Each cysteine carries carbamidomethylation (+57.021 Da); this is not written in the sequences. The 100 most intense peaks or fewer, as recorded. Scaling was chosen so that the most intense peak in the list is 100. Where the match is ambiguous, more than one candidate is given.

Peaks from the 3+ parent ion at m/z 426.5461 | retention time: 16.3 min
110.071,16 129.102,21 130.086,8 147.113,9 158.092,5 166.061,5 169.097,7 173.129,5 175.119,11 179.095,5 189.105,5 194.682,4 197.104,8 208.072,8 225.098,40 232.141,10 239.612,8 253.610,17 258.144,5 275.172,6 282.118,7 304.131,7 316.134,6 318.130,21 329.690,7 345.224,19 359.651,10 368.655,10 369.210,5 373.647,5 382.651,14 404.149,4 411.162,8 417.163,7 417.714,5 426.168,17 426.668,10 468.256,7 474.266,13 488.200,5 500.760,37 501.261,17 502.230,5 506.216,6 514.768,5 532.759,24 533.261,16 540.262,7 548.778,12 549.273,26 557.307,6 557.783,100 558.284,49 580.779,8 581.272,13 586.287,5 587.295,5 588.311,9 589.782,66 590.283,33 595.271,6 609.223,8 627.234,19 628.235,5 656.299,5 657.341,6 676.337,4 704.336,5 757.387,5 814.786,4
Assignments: 175.119 y(1), 232.141 y(2), 345.224 y(3), 474.266 y(4), 532.759 y(9)++, 589.782 y(10)++, 158.092 y(1)-NH3, 557.307 y(5)-CH4SO, 757.387 y(7)-CH4SO, 500.760 y(9)-CH4SO++, 557.783 y(10)-CH4SO++, 580.779 y(10)-H2O++, 581.272 y(10)-NH3++, 501.261 y(9)-CH4SO++ M+1, 533.261 y(9)++ M+1, 558.284 y(10)-CH4SO++ M+1, 590.283 y(10)++ M+1
Leading candidate: VNSRAEM[Oxidation]EIGR, probability 0.99
Mods: oxidation on M7; Molecular formula: C50H88N18O19S; Calculated mass: 1276.6194 Da; Error: -2.3 ppm; Explained intensity: 47%; Cleavages seen: 6 of 10; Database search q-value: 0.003; Measured neutral mass: 1276.616 Da; Order not shown by the fragments: S3-M7

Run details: Organisms in this study: Homo sapiens and Mus musculus. The sample: strain: C57BL/6; material: cerebellum; genotype: wild type; extract: whole tissue lysate (8 M urea); method: Orbitrap Exploris 480. The sample was digested using trypsin. Spectra were acquired by HCD fragmentation.